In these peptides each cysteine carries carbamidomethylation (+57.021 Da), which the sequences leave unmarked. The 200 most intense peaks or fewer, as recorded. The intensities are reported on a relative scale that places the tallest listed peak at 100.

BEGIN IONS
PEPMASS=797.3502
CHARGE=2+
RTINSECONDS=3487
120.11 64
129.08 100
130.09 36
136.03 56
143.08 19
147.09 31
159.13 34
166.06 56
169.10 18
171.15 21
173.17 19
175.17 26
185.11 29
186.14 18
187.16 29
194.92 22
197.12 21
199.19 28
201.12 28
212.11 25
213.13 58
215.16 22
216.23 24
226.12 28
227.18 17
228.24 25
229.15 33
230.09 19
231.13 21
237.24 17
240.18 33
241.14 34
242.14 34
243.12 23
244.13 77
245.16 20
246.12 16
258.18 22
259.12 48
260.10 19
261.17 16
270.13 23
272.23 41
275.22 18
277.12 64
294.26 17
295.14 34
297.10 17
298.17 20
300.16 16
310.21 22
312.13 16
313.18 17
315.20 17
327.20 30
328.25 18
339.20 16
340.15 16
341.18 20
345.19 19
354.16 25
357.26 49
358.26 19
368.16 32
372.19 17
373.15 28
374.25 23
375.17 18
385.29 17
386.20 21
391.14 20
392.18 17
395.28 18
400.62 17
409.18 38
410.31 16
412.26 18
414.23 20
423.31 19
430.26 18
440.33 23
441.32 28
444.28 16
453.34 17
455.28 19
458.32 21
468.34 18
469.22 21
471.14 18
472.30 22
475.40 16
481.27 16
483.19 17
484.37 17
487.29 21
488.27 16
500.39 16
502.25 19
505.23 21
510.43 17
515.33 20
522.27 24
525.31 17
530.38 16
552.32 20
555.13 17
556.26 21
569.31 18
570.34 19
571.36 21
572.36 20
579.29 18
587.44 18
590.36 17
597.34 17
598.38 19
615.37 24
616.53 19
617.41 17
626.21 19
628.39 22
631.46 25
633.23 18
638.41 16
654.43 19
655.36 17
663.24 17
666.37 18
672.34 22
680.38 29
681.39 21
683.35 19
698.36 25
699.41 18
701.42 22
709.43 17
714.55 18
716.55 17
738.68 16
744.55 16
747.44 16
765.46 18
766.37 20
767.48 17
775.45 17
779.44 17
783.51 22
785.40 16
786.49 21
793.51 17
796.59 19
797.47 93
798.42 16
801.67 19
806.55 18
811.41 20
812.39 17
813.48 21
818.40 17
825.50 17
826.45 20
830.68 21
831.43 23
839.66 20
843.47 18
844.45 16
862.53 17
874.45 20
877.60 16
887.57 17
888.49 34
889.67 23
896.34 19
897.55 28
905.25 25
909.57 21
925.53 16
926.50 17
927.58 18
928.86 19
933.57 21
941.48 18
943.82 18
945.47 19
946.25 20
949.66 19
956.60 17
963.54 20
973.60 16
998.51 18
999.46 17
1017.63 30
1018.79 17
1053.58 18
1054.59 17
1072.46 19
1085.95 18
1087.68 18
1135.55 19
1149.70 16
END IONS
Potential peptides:
* EELDQTLNELNEM(ox) | 0.90
Chemical formula: C64H104N16O29S
Theoretical neutral mass: 1592.6876 Da
Share of listed intensity explained: 9%
Bond coverage: 9 of 12
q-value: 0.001
Protein match: Tropomyosin (A0A913Y901)
Residues: 230-242
Observed mass: 1592.686 Da
Stretches of unproven order: T6-L7, N8-E9
Annotation:
* 166.06 = y1
* 295.14 = y2
* 409.18 = y3
* 522.27 = y4
* 765.46 = y6
* 259.12 = b2
* 372.19 = b3
* 487.29 = b4
* 615.37 = b5
* 1072.46 = b9
* 241.14 = b2-18
* 354.16 = b3-18
* 469.22 = b4-18
* 597.34 = b5-18
* 231.13 = a2

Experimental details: Sample: Exaiptasia diaphana. Sample details: material: host tissue fraction (symbionts removed). Digestion of the proteins employed trypsin. Setup: Orbitrap Fusion Lumos, HCD. Fragment m/z values are accurate only to about 0.5.